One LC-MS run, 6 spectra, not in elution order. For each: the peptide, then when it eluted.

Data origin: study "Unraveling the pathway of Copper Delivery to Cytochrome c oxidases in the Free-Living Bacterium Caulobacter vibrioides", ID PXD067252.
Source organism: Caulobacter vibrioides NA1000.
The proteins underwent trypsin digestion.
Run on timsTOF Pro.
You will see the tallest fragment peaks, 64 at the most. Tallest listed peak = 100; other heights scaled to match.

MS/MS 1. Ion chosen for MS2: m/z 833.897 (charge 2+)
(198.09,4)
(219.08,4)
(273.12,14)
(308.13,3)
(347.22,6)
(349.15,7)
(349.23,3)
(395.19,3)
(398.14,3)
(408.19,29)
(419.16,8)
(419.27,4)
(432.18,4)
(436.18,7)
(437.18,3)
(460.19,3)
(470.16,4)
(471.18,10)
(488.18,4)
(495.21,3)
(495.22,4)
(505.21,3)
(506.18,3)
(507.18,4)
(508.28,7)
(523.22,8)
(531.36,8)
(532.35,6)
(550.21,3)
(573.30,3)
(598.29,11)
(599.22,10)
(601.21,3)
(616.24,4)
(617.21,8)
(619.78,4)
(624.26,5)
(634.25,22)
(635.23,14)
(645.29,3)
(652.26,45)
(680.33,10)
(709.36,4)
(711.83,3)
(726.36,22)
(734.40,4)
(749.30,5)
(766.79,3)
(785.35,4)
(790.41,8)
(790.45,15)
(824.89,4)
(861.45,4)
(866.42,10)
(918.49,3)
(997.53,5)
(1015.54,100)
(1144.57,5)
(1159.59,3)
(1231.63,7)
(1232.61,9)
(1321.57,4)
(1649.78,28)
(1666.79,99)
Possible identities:
1) SQGYSEPGAGSDLASLK	0.99
Fragment ions:
(198.09,4) <n/a>
(219.08,4) <n/a>
(273.12,14) <b3>
(308.13,3) <int GYS>
(347.22,6) <y3>
(349.15,7) <int QGY>
(349.23,3) <n/a>
(395.19,3) <n/a>
(398.14,3) <n/a>
(408.19,29) <a4>
(419.16,8) <b4-NH3>
(419.27,4) <n/a>
(432.18,4) <n/a>
(436.18,7) <b4>
(437.18,3) <n/a>
(460.19,3) <n/a>
(470.16,4) <n/a>
(471.18,10) <n/a>
(488.18,4) <n/a>
(495.21,3) <n/a>
(495.22,4) <a5>
(505.21,3) <b5-H2O>
(506.18,3) <b5-NH3>
(507.18,4) <n/a>
(508.28,7) <y11++>
(523.22,8) <b5>
(531.36,8) <y5>
(532.35,6) <n/a>
(550.21,3) <n/a>
(573.30,3) <n/a>
(598.29,11) <n/a>
(599.22,10) <n/a>
(601.21,3) <n/a>
(616.24,4) <n/a>
(617.21,8) <n/a>
(619.78,4) <n/a>
(624.26,5) <a6>
(634.25,22) <b6-H2O>
(635.23,14) <b6-NH3>
(645.29,3) <n/a>
(652.26,45) <b6>
(680.33,10) <n/a>
(709.36,4) <n/a>
(711.83,3) <n/a>
(726.36,22) <y15++>
(734.40,4) <n/a>
(749.30,5) <b7>
(766.79,3) <n/a>
(785.35,4) <n/a>
(790.41,8) <n/a>
(790.45,15) <y8>
(824.89,4) <precursor-H2O++>
(861.45,4) <y9>
(866.42,10) <n/a>
(918.49,3) <y10>
(997.53,5) <y11-H2O>
(1015.54,100) <y11>
(1144.57,5) <y12>
(1159.59,3) <n/a>
(1231.63,7) <y13>
(1232.61,9) <n/a>
(1321.57,4) <n/a>
(1649.78,28) <n/a>
(1666.79,99) <precursor>
RT: 29.9 min

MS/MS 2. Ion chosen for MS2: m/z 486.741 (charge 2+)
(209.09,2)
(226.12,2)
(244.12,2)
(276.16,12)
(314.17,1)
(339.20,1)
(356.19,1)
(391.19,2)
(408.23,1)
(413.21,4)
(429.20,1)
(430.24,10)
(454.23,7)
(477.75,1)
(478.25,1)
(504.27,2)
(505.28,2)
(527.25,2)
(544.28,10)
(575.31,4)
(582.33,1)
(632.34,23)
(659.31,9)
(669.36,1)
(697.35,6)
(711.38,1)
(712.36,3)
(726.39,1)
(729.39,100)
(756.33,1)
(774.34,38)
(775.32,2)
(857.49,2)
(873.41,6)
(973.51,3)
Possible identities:
1) VVDDNPASR	0.99
Fragment ions:
(209.09,2) <n/a>
(226.12,2) <n/a>
(244.12,2) <n/a>
(276.16,12) <n/a>
(314.17,1) <b3>
(339.20,1) <n/a>
(356.19,1) <n/a>
(391.19,2) <n/a>
(408.23,1) <n/a>
(413.21,4) <y4-NH3>
(429.20,1) <b4>
(430.24,10) <y4>
(454.23,7) <n/a>
(477.75,1) <n/a>
(478.25,1) <n/a>
(504.27,2) <n/a>
(505.28,2) <n/a>
(527.25,2) <n/a>
(544.28,10) <y5>
(575.31,4) <n/a>
(582.33,1) <n/a>
(632.34,23) <n/a>
(659.31,9) <y6>
(669.36,1) <n/a>
(697.35,6) <n/a>
(711.38,1) <n/a>
(712.36,3) <n/a>
(726.39,1) <n/a>
(729.39,100) <n/a>
(756.33,1) <y7-H2O>
(774.34,38) <y7>
(775.32,2) <n/a>
(857.49,2) <n/a>
(873.41,6) <y8>
(973.51,3) <n/a>
RT: 14.1 min

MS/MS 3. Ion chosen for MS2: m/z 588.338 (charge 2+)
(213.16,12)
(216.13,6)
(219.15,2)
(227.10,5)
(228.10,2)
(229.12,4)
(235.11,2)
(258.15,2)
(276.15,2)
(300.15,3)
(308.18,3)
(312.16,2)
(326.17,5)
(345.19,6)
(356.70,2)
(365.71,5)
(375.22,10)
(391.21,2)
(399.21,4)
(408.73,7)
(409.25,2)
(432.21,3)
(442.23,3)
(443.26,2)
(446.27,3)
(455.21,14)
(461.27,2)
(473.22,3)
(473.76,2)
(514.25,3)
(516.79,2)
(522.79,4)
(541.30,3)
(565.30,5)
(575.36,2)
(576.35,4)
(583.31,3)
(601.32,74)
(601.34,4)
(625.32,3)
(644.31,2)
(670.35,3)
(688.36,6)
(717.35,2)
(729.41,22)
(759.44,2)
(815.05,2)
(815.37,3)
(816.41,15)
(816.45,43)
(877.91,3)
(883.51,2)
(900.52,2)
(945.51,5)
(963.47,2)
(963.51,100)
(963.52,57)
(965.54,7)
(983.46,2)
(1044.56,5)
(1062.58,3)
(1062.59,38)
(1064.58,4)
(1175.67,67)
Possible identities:
1) IVFSKPEVEK	0.99
Fragment ions:
(213.16,12) <b2>
(216.13,6) <int SK>
(219.15,2) <n/a>
(227.10,5) <int PE>
(228.10,2) <n/a>
(229.12,4) <int EV>
(235.11,2) <int FS>
(258.15,2) <y2-H2O>
(276.15,2) <y2>
(300.15,3) <n/a>
(308.18,3) <n/a>
(312.16,2) <n/a>
(326.17,5) <int PEV>
(345.19,6) <n/a>
(356.70,2) <y6-NH3++>
(365.71,5) <n/a>
(375.22,10) <y3>
(391.21,2) <n/a>
(399.21,4) <n/a>
(408.73,7) <y7++>
(409.25,2) <n/a>
(432.21,3) <n/a>
(442.23,3) <n/a>
(443.26,2) <n/a>
(446.27,3) <n/a>
(455.21,14) <int PEVE>
(461.27,2) <n/a>
(473.22,3) <n/a>
(473.76,2) <n/a>
(514.25,3) <n/a>
(516.79,2) <n/a>
(522.79,4) <y9-H2O++>
(541.30,3) <n/a>
(565.30,5) <n/a>
(575.36,2) <b5>
(576.35,4) <n/a>
(583.31,3) <y5-H2O>
(601.32,74) <y5>
(601.34,4) <n/a>
(625.32,3) <n/a>
(644.31,2) <n/a>
(670.35,3) <n/a>
(688.36,6) <n/a>
(717.35,2) <n/a>
(729.41,22) <y6>
(759.44,2) <n/a>
(815.05,2) <n/a>
(815.37,3) <n/a>
(816.41,15) <n/a>
(816.45,43) <y7>
(877.91,3) <n/a>
(883.51,2) <n/a>
(900.52,2) <b8>
(945.51,5) <y8-H2O>
(963.47,2) <n/a>
(963.51,100) <n/a>
(963.52,57) <y8>
(965.54,7) <n/a>
(983.46,2) <n/a>
(1044.56,5) <y9-H2O>
(1062.58,3) <y9>
(1062.59,38) <n/a>
(1064.58,4) <n/a>
(1175.67,67) <precursor>
RT: 28.2 min

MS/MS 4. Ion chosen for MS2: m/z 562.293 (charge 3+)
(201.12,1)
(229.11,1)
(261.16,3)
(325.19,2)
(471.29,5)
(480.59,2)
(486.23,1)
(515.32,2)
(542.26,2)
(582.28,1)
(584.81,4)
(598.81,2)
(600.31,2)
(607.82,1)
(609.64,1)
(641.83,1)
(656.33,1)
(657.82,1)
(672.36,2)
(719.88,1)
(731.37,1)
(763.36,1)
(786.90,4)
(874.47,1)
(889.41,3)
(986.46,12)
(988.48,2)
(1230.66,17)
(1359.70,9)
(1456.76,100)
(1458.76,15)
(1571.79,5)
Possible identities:
1) IDPETGRPAYNPLNK	0.99
Fragment ions:
(201.12,1) <n/a>
(229.11,1) <n/a>
(261.16,3) <y2>
(325.19,2) <int NPL>
(471.29,5) <y4>
(480.59,2) <n/a>
(486.23,1) <n/a>
(515.32,2) <n/a>
(542.26,2) <b10-NH3++>
(582.28,1) <n/a>
(584.81,4) <n/a>
(598.81,2) <n/a>
(600.31,2) <n/a>
(607.82,1) <n/a>
(609.64,1) <n/a>
(641.83,1) <n/a>
(656.33,1) <n/a>
(657.82,1) <n/a>
(672.36,2) <n/a>
(719.88,1) <y13-H2O++>
(731.37,1) <y6-NH3>
(763.36,1) <n/a>
(786.90,4) <n/a>
(874.47,1) <n/a>
(889.41,3) <n/a>
(986.46,12) <n/a>
(988.48,2) <n/a>
(1230.66,17) <y11>
(1359.70,9) <y12>
(1456.76,100) <y13>
(1458.76,15) <n/a>
(1571.79,5) <y14>
RT: 30.8 min

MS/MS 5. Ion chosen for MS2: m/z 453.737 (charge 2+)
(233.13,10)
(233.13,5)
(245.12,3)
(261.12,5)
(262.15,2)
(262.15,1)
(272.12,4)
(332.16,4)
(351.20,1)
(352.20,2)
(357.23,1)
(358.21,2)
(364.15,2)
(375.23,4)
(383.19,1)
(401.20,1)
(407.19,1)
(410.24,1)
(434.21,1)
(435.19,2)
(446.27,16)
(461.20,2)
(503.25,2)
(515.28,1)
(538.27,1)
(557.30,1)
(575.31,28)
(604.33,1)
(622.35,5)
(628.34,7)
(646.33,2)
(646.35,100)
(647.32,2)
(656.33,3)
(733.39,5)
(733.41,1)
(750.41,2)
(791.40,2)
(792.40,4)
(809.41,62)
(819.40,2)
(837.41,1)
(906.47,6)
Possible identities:
1) PYAEALSR	0.99
Fragment ions:
(233.13,10) <a2>
(233.13,5) <n/a>
(245.12,3) <y2-NH3>
(261.12,5) <b2>
(262.15,2) <n/a>
(262.15,1) <y2>
(272.12,4) <n/a>
(332.16,4) <b3>
(351.20,1) <n/a>
(352.20,2) <n/a>
(357.23,1) <y3-H2O>
(358.21,2) <y3-NH3>
(364.15,2) <int YAE>
(375.23,4) <y3>
(383.19,1) <n/a>
(401.20,1) <int EALS>
(407.19,1) <n/a>
(410.24,1) <n/a>
(434.21,1) <n/a>
(435.19,2) <int YAEA>
(446.27,16) <y4>
(461.20,2) <b4>
(503.25,2) <n/a>
(515.28,1) <n/a>
(538.27,1) <n/a>
(557.30,1) <y5-H2O>
(575.31,28) <y5>
(604.33,1) <n/a>
(622.35,5) <n/a>
(628.34,7) <y6-H2O>
(646.33,2) <n/a>
(646.35,100) <y6>
(647.32,2) <n/a>
(656.33,3) <n/a>
(733.39,5) <n/a>
(733.41,1) <n/a>
(750.41,2) <n/a>
(791.40,2) <y7-H2O>
(792.40,4) <y7-NH3>
(809.41,62) <y7>
(819.40,2) <n/a>
(837.41,1) <n/a>
(906.47,6) <n/a>
RT: 26.1 min

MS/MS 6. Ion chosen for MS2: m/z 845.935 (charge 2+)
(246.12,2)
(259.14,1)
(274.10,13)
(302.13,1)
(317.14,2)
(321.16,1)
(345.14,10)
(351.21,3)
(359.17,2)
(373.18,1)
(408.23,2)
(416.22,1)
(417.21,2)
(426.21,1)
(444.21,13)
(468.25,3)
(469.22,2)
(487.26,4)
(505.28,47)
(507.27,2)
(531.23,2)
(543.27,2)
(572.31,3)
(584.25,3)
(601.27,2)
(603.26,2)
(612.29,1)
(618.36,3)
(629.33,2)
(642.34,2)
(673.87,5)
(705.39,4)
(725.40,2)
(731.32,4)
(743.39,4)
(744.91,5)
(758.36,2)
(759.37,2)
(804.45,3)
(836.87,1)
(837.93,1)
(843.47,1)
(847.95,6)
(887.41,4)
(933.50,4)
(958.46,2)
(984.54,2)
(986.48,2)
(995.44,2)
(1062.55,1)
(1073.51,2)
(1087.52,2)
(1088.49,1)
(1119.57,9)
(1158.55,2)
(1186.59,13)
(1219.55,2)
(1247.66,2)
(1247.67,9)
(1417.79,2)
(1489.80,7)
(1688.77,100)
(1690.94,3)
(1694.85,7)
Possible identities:
1) SDAAVKGEEVSIPGFGK	0.99
Fragment ions:
(246.12,2) <n/a>
(259.14,1) <n/a>
(274.10,13) <b3>
(302.13,1) <n/a>
(317.14,2) <n/a>
(321.16,1) <n/a>
(345.14,10) <b4>
(351.21,3) <y3>
(359.17,2) <n/a>
(373.18,1) <n/a>
(408.23,2) <y4>
(416.22,1) <n/a>
(417.21,2) <n/a>
(426.21,1) <n/a>
(444.21,13) <b5>
(468.25,3) <n/a>
(469.22,2) <n/a>
(487.26,4) <n/a>
(505.28,47) <y5>
(507.27,2) <n/a>
(531.23,2) <n/a>
(543.27,2) <n/a>
(572.31,3) <b6>
(584.25,3) <n/a>
(601.27,2) <n/a>
(603.26,2) <n/a>
(612.29,1) <b7-NH3>
(618.36,3) <y6>
(629.33,2) <b7>
(642.34,2) <n/a>
(673.87,5) <y13++>
(705.39,4) <y7>
(725.40,2) <n/a>
(731.32,4) <n/a>
(743.39,4) <n/a>
(744.91,5) <y15++>
(758.36,2) <b8>
(759.37,2) <n/a>
(804.45,3) <y8>
(836.87,1) <n/a>
(837.93,1) <n/a>
(843.47,1) <n/a>
(847.95,6) <n/a>
(887.41,4) <b9>
(933.50,4) <y9>
(958.46,2) <n/a>
(984.54,2) <n/a>
(986.48,2) <b10>
(995.44,2) <n/a>
(1062.55,1) <y10>
(1073.51,2) <b11>
(1087.52,2) <n/a>
(1088.49,1) <n/a>
(1119.57,9) <y11>
(1158.55,2) <n/a>
(1186.59,13) <b12>
(1219.55,2) <n/a>
(1247.66,2) <n/a>
(1247.67,9) <y12>
(1417.79,2) <y14>
(1489.80,7) <n/a>
(1688.77,100) <n/a>
(1690.94,3) <n/a>
(1694.85,7) <n/a>
RT: 36.2 min